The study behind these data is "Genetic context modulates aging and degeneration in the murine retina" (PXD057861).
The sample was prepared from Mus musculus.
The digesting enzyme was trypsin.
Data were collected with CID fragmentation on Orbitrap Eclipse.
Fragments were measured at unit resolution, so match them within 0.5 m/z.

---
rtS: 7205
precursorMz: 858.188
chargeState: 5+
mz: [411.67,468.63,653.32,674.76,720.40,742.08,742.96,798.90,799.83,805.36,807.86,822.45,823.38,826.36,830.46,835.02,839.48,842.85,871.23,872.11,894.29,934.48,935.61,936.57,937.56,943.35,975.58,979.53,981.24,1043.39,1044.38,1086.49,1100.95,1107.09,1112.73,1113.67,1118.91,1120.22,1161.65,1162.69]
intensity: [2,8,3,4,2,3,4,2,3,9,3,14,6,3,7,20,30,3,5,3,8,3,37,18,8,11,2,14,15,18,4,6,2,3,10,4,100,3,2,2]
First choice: [TMTpro]-C[Carbamidomethyl]VEELPEWNFDGSSTFQSEGSNSDM[Oxidation]YLHPVAMFR - 0.85 / [TMTpro]-C[Carbamidomethyl]VEELPEWNFDGSSTFQSEGSNSDMYLHPVAM[Oxidation]FR - 0.05
Modified residues: a TMTpro tag on the N-terminus, carbamidomethylation on C1 and oxidation on M25
Formula: C181[13C]7H273N45[15N]2O62S3
Theoretical neutral mass: 4285.8992 Da
Share of listed intensity explained: 34%
Cleavages seen: 7 of 33
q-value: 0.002
Taxon: Mus musculus
Neutral mass: 4285.904 Da
Peak annotations (first sequence): 720.40 (y6) | 742.08 (y12++) | 798.90 (y13++) | 805.36 (b4-NH3 or b10++) | 822.45 (b4) | 823.38 (b4 iso1) | 839.48 (y7-H2O) | 935.61 (b5 or y16++) | 981.24 (y26+++) | 1043.39 (y18++) | 1161.65 (b7)